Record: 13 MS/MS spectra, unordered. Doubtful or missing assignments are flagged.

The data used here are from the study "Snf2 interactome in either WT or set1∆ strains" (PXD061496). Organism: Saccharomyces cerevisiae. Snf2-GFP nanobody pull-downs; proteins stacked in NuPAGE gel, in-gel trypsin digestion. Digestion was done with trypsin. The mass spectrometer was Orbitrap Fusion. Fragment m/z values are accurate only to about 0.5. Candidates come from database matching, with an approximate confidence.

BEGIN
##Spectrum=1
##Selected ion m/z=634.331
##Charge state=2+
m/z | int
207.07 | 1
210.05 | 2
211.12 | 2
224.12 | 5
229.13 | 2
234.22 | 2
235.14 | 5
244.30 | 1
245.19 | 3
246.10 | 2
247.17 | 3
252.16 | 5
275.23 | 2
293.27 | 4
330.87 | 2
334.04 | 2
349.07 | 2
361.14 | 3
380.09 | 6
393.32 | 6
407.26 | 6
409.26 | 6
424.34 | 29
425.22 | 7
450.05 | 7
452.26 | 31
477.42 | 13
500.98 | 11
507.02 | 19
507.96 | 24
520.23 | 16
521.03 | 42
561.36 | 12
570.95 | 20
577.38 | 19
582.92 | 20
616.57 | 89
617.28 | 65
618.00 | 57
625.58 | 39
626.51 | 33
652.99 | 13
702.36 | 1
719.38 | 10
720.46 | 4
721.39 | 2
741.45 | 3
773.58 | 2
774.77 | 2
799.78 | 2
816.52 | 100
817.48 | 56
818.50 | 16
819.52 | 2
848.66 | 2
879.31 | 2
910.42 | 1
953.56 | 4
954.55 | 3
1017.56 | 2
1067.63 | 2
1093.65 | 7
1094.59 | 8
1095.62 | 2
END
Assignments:
y5: 719.38
y6: 816.52
y7: 953.56
y7++: 477.42
b4: 452.26
b9: 1093.65
a4: 424.34
precursor-H2O++: 625.58
y5 M+1: 720.46
y6 M+1: 817.48
Sequences that fit:
* SINHPPD(cam)FKR [70%]

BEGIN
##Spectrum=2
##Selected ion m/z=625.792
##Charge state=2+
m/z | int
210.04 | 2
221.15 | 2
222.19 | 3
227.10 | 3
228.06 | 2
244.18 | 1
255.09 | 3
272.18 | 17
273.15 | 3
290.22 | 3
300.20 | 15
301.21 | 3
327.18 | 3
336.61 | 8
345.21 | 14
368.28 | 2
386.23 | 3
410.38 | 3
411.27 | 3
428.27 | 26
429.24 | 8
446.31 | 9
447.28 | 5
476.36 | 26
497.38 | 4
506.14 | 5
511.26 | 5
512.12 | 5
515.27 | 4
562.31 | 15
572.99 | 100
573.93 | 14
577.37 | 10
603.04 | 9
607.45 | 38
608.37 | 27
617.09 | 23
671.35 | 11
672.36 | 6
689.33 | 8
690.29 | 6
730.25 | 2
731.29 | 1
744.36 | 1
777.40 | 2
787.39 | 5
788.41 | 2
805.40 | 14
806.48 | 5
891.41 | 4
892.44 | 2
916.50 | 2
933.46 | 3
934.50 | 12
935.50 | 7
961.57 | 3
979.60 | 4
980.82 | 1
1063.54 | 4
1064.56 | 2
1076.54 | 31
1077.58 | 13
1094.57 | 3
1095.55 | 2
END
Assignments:
y2: 290.22
y3: 446.31
y5: 689.33
y5++: 345.21
y7++: 476.36
b2: 300.20
b3: 447.28
b4: 562.31
b6: 805.40
b7: 961.57
b8: 1076.54
y3-H2O: 428.27
y5-H2O: 671.35
y7-NH3: 934.50
y8-NH3: 1063.54
a2 or y2-H2O: 272.18
precursor-H2O++: 617.09
b6 M+1: 806.48
y7-NH3 M+1: 935.50
y8-NH3 M+1: 1064.56
b8 M+1: 1077.58
Sequences that fit:
* (cam)-LEFDQDRDR [70%]

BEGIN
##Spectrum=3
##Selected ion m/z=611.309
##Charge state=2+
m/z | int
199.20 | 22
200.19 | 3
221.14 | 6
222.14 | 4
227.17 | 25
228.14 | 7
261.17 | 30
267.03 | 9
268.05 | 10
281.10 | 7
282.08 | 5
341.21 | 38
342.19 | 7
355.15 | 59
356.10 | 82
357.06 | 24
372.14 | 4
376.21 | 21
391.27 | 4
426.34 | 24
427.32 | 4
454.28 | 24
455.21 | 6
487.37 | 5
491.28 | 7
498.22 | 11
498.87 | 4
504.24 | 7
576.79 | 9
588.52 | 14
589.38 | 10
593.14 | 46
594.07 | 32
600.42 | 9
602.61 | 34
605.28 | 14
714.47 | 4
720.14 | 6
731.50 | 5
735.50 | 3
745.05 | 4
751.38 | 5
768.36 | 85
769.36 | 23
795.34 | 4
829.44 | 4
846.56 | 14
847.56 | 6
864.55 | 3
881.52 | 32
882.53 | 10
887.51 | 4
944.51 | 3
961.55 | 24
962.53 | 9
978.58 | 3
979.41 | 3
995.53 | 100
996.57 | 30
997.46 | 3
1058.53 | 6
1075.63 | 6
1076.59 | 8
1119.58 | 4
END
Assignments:
y2: 261.17
y3: 376.21
y4: 491.28
y5: 605.28
y6: 768.36
y7: 881.52
y8: 995.53
y8++: 498.22
b2: 227.17
b3: 341.21
b4: 454.28
b6: 731.50
b7: 846.56
b8: 961.55
b9: 1075.63
y6-NH3: 751.38
b5-NH3: 600.42
b6-NH3: 714.47
b7-NH3: 829.44
b8-NH3: 944.51
b9-NH3: 1058.53
a2: 199.20
a4: 426.34
precursor-H2O++: 602.61
b4 M+1: 455.21
y6 M+1: 769.36
b7 M+1: 847.56
y7 M+1: 882.53
b8 M+1: 962.53
y8 M+1: 996.57
Sequences that fit:
* LLNLYNDN(deam)NK [98%]

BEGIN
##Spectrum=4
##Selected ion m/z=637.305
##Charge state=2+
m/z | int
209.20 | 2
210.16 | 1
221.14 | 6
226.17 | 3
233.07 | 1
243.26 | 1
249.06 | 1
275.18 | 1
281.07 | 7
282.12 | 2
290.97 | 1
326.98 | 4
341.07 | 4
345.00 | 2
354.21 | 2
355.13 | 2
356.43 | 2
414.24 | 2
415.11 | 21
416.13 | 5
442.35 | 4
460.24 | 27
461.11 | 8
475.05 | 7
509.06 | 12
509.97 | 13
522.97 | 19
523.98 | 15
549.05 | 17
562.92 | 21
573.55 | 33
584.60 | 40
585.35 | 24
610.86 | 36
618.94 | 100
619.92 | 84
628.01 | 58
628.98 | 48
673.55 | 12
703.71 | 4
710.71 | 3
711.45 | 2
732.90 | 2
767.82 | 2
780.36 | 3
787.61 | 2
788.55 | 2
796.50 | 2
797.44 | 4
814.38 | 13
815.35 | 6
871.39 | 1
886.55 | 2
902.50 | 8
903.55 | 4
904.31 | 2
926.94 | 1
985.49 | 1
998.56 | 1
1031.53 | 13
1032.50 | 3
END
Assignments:
y4: 460.24
y6: 673.55
y8: 902.50
y9: 1031.53
b7: 814.38
y4-H2O: 442.35
b2-NH3: 226.17
b3-H2O: 354.21
b7-NH3: 797.44
precursor-H2O++: 628.01
y4 M+1: 461.11
b7 M+1: 815.35
y8 M+1: 903.55
y9 M+1: 1032.50
Sequences that fit:
* NKENDNVPST(fo)K [70%]
* NKENDNVPS(fo)TK [15%]

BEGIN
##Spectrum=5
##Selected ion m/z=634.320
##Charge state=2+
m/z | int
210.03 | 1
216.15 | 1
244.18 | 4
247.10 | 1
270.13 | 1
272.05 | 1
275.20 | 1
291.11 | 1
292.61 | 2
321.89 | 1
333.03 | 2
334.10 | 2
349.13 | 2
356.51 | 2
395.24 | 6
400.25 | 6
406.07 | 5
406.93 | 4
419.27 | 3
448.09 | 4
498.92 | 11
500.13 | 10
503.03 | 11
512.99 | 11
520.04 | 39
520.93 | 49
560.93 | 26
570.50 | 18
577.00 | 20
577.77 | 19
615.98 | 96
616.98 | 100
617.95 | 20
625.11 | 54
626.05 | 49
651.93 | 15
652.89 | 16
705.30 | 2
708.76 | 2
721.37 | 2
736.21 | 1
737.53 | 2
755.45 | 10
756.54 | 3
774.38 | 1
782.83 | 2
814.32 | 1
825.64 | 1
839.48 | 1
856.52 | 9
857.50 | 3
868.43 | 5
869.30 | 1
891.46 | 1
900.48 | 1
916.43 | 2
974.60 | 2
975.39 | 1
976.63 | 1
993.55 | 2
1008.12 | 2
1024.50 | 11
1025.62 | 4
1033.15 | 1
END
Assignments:
y2: 244.18
y3: 400.25
y6: 755.45
y7: 856.52
y8: 993.55
b7: 868.43
b8: 1024.50
b8++: 512.99
precursor-H2O++: 625.11
y6 M+1: 756.54
y7 M+1: 857.50
b7 M+1: 869.30
b8 M+1: 1025.62
Sequences that fit:
* (cam)-C(cam)GHTNQLRPK [60%]

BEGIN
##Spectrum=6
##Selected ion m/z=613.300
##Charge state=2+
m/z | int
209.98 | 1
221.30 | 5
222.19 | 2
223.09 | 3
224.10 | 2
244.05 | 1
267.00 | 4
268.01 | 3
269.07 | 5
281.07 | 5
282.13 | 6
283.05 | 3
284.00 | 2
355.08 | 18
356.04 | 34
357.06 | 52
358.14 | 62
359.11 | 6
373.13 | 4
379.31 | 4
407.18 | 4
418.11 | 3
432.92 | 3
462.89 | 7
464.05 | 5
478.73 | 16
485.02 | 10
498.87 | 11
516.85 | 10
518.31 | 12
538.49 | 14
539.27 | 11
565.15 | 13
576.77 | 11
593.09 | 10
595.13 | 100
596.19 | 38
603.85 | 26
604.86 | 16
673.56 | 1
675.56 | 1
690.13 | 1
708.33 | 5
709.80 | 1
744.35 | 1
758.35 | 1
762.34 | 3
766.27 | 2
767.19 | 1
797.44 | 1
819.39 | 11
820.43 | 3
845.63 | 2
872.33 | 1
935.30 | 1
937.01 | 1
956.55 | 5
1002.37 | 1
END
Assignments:
y4: 518.31
y6: 762.34
y7: 956.55
y7++: 478.73
b5: 593.09
b6: 708.33
a5: 565.15
Sequences that fit:
* LGVH(cam)EDTQNR [40%]
* LGVHE(cam)DTQNR [10%]
* LGVHED(cam)TQNR [5%]

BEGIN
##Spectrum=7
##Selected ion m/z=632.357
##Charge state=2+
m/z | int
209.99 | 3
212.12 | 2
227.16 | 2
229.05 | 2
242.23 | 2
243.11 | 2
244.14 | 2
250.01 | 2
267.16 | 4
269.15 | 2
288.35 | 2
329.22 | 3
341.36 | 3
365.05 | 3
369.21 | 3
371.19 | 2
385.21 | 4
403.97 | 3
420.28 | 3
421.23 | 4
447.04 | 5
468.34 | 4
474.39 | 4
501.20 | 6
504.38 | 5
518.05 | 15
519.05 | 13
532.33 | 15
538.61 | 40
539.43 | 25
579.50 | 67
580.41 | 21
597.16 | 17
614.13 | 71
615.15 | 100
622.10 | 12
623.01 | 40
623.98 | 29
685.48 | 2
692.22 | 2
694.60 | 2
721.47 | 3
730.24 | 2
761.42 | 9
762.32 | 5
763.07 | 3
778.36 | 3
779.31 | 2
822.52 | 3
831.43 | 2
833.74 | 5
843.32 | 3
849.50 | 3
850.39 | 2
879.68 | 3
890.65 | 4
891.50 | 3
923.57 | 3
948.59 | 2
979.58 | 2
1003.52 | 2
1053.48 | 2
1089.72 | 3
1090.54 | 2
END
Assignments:
y2: 288.35
y4: 538.61
y5: 685.48
y6: 879.68
b3: 385.21
b4: 579.50
b6-NH3: 822.52
precursor-H2O++: 623.01
b4 M+1: 580.41
Sequences that fit:
* RLDH(cam)FIHLR [35%]
* AATKLTQEFVR [15%]

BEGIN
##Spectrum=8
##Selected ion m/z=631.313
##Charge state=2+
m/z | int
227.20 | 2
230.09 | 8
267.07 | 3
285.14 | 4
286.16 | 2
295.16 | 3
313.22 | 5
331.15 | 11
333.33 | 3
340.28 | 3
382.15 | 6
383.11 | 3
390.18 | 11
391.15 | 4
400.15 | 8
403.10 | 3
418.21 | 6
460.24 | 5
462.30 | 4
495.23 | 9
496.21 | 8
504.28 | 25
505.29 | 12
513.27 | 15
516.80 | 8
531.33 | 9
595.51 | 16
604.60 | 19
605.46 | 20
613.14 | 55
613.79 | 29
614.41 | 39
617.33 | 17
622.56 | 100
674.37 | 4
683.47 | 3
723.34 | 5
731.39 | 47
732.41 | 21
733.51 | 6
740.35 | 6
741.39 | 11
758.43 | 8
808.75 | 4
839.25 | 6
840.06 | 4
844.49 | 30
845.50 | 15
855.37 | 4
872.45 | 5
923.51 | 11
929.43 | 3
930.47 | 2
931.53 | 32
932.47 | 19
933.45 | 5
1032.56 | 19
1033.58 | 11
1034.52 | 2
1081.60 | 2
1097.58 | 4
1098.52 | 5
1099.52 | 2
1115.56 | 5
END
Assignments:
y2: 333.33
y4: 504.28
y5: 617.33
y6: 731.39
y7: 844.49
y8: 931.53
y9: 1032.56
y9++: 516.80
b2: 230.09
b3: 331.15
b4: 418.21
b5: 531.33
b7: 758.43
b8: 872.45
b9: 929.43
b10: 1115.56
b3-H2O: 313.22
b4-H2O: 400.15
b5-H2O: 513.27
b7-H2O: 740.35
b7-NH3: 741.39
b8-NH3: 855.37
b10-H2O: 1097.58
b10-NH3: 1098.52
y3 or a4: 390.18
precursor-H2O++: 622.56
y4 M+1: 505.29
y6 M+1: 732.41
y7 M+1: 845.50
y8 M+1: 932.47
y9 M+1: 1033.58
b10-NH3 M+1: 1099.52
Sequences that fit:
* N(deam)NTSLNINGWK [65%]
* NN(deam)TSLNINGWK [35%]

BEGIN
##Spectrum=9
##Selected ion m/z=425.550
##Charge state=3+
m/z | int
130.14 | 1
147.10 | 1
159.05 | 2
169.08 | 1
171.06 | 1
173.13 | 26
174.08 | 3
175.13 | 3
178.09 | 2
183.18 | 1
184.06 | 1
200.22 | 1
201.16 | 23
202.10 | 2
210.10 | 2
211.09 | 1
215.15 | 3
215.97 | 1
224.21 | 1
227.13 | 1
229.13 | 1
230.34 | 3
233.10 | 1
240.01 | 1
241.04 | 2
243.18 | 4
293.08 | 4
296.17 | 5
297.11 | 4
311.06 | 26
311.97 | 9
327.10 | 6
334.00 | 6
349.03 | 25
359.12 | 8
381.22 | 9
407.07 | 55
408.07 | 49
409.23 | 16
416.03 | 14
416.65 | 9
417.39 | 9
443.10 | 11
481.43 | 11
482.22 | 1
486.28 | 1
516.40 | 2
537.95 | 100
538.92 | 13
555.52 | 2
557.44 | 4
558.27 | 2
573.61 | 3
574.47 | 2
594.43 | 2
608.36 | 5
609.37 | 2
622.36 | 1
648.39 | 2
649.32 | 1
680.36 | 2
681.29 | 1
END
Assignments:
y7++: 481.43
y8++: 537.95
y8+++: 359.12
b2: 201.16
b5: 557.44
y3-NH3: 443.10
b3-H2O: 296.17
a2: 173.13
Sequences that fit:
* SLLD(cam)AEEERR [65%]
* SLLDAE(cam)EERR [10%]
* SLLDAEE(cam)ERR [10%]

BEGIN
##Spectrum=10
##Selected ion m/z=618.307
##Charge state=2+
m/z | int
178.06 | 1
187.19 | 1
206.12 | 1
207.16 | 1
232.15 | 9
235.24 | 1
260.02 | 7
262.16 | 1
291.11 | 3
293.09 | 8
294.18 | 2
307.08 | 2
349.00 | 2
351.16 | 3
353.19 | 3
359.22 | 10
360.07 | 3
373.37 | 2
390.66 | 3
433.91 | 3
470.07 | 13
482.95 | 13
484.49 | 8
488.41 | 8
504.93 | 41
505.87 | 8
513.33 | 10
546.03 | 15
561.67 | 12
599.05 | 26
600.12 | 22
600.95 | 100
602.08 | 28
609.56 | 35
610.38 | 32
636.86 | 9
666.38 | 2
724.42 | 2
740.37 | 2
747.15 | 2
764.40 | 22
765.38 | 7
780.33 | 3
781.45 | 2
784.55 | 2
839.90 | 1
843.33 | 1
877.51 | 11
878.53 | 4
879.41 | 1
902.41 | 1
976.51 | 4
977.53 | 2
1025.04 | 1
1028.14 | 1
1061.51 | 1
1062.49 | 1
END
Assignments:
y4: 513.33
y6: 764.40
y7: 877.51
y8: 976.51
b2: 260.02
b3: 359.22
b7: 780.33
b9: 1061.51
y2-H2O: 351.16
a2: 232.15
precursor-H2O++: 609.56
b3 M+1: 360.07
y6 M+1: 765.38
b7 M+1: 781.45
y7 M+1: 878.53
y8 M+1: 977.53
Sequences that fit:
* C(cam)VVIHNGSH(cam)R [65%]
* C(cam)VVIH(cam)NGSHR [5%]

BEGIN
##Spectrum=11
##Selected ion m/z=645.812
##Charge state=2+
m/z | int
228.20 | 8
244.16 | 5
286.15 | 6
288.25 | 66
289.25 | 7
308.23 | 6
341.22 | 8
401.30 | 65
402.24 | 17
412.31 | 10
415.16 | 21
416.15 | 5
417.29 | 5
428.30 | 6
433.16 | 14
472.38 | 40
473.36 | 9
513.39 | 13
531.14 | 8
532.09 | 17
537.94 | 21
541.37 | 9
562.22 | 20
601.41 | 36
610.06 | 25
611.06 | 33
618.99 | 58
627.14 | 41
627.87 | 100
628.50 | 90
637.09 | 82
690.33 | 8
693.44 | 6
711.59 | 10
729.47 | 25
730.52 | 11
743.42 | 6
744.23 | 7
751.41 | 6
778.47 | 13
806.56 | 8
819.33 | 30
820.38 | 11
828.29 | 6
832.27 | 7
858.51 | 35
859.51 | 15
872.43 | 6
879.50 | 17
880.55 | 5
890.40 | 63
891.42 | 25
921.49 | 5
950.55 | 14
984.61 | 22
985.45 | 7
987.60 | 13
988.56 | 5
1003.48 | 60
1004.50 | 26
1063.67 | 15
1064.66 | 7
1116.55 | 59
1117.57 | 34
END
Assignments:
y2: 288.25
y3: 401.30
y4: 472.38
y5: 601.41
y6: 729.47
y7: 858.51
y8: 987.60
y9++: 537.94
b4: 433.16
b5: 562.22
b6: 690.33
b7: 819.33
b8: 890.40
b9: 1003.48
b10: 1116.55
b3-H2O: 286.15
b4-H2O: 415.16
b8-H2O: 872.43
precursor-H2O++: 637.09
y3 M+1: 402.24
y4 M+1: 473.36
y6 M+1: 730.52
b7 M+1: 820.38
y7 M+1: 859.51
b8 M+1: 891.42
y8 M+1: 988.56
b9 M+1: 1004.50
b10 M+1: 1117.57
Sequences that fit:
* (fo)-STSEEQEALLR [75%]
* ST(fo)SEEQEALLR [5%]
* S(fo)TSEEQEALLR [5%]

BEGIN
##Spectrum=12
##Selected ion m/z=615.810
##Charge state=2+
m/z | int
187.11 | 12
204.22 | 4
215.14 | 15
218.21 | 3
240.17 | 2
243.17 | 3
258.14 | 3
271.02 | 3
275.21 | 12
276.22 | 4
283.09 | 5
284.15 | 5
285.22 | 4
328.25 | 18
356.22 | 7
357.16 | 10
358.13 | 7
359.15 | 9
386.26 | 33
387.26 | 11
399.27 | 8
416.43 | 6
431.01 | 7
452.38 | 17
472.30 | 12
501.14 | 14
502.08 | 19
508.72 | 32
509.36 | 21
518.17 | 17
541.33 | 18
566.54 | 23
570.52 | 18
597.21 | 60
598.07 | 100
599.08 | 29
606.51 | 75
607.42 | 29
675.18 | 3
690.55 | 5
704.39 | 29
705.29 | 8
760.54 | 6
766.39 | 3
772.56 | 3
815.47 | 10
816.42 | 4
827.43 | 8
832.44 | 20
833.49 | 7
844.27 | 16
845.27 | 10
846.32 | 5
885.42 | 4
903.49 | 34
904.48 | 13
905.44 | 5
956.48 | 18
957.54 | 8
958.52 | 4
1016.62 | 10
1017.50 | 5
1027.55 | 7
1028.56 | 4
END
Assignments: none
Sequences that fit: no peptide assigned

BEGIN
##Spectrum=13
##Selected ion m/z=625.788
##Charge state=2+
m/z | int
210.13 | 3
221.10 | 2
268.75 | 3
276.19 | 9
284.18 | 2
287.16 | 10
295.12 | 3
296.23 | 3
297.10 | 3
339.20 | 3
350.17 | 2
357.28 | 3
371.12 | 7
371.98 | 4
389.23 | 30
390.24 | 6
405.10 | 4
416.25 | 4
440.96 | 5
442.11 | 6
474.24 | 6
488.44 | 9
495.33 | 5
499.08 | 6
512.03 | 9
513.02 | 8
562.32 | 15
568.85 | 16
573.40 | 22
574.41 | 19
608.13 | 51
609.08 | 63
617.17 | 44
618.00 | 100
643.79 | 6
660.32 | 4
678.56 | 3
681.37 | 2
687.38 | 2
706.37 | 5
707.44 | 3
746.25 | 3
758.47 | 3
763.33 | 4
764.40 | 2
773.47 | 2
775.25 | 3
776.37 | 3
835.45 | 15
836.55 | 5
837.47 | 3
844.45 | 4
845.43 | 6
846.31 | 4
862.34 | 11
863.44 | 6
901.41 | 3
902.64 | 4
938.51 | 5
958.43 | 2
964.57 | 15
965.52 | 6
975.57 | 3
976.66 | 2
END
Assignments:
y2: 276.19
y3: 389.23
y4: 488.44
y6: 706.37
y7: 835.45
y8: 964.57
y9++: 568.85
b2: 287.16
b3: 416.25
b6: 763.33
b7: 862.34
b8: 975.57
b6-NH3: 746.25
b8-NH3: 958.43
precursor-H2O++: 617.17
y3 M+1: 390.24
y6 M+1: 707.44
b6 M+1: 764.40
y7 M+1: 836.55
b7 M+1: 863.44
y8 M+1: 965.52
b8 M+1: 976.66
Sequences that fit:
* ND(cam)EEM(ox)AVLTR [70%]